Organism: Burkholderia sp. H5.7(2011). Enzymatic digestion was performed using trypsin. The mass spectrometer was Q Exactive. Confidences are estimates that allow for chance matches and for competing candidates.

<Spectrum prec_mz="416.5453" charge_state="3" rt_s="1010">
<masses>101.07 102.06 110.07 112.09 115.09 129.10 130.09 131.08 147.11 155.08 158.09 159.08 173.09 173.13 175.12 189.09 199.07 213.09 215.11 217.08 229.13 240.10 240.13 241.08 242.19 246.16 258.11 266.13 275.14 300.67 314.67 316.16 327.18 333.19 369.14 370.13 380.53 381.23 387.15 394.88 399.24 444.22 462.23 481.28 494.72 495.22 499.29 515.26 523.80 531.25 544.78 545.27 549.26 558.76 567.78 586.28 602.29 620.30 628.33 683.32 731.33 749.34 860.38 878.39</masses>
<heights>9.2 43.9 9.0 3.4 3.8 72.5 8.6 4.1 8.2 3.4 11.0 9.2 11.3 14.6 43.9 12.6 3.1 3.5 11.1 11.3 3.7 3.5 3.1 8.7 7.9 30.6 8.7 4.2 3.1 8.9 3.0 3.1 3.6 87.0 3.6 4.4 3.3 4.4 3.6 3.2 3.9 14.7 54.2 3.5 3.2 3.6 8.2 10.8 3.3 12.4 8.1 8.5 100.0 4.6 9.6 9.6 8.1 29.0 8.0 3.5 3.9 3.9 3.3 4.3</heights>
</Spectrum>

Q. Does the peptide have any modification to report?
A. The answer is no.

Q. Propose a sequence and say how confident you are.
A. LKQEEASESAR (0.99)

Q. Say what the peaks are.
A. 175.12 y1, 246.16 y2, 333.19 y3, 462.23 y4, 549.26 y5, 275.14 y5²⁺, 620.30 y6, 749.34 y7, 878.39 y8, 567.78 y10²⁺, 242.19 b2, 499.29 b4, 628.33 b5, 314.67 b5²⁺, 158.09 y1-NH3, 229.13 y2-NH3, 316.16 y3-NH3, 444.22 y4-H2O, 531.25 y5-H2O, 266.13 y5-H2O²⁺, 602.29 y6-H2O, 731.33 y7-H2O, 860.38 y8-H2O, 494.72 y9-H2O²⁺, 558.76 y10-H2O²⁺, 481.28 b4-H2O, 131.08 int AS-CO, 159.08 int AS, 189.09 int SE-CO, 199.07 int SE-H2O, 217.08 int SE, 240.10 int QE-H2O, 258.11 int QE, 369.14 int QEE-H2O, 387.15 int QEE, 101.07 immonium Q, 102.06 immonium E, 112.09 immonium R-NH3, 495.22 y9-H2O²⁺ iso1

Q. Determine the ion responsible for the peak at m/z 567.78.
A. m/z 567.78 is identified as y10²⁺, representing the last 10 residues (KQEEASESAR), charge 2+.

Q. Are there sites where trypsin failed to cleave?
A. Number missed: 1, directly after K2.